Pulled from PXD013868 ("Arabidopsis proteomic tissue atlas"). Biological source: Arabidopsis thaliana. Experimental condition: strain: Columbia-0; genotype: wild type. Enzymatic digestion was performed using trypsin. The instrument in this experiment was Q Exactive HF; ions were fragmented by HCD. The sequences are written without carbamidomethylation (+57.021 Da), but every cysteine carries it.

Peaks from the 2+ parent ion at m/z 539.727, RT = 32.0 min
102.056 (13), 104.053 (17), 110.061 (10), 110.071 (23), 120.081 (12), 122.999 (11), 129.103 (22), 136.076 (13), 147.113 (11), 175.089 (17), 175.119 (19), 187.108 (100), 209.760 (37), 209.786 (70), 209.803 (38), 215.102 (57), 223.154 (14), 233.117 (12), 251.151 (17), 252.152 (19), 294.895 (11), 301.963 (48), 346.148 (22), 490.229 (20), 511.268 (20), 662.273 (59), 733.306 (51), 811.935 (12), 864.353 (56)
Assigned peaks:
- y1+, 175.119
- y4+, 490.229
- y6+, 662.273
- y7+, 733.306
- y8+, 864.353
- b2+, 215.102
- b3+, 346.148
- a2+, 187.108
- imm(E), 102.056
- imm(M), 104.053
Best candidate: DVMAGDAEDR (confidence 99%)
Modifications: none
Theoretical neutral mass: 1077.4397 Da
Explained intensity: 50%
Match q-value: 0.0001
Residues the ladder does not order: D1-V2, G5-D6, A7-D9